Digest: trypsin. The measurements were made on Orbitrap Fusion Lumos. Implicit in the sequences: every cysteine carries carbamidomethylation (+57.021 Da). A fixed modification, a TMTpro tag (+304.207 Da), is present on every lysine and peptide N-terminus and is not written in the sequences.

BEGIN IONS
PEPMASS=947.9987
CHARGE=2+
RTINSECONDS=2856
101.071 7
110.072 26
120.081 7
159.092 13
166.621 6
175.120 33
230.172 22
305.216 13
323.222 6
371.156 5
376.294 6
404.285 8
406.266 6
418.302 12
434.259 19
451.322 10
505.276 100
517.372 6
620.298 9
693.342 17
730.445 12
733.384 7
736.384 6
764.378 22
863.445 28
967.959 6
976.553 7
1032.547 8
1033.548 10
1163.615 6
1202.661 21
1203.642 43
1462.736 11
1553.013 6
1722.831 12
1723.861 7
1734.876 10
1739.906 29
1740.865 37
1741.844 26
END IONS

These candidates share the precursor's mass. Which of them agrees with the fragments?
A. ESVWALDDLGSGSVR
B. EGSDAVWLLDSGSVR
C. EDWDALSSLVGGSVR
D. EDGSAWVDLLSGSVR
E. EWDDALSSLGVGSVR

EGSDAVWLLDSGSVR, option B.

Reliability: firm
Fragment assignments:
159.092 → Imm-W
175.120 → y1
305.216 → tag ion
406.266 → a1
434.259 → b1
505.276 → y5
620.298 → y6
693.342 → b4
733.384 → y7
736.384 → a5
764.378 → b5
863.445 → b6
1032.547 → y9
1202.661 → y11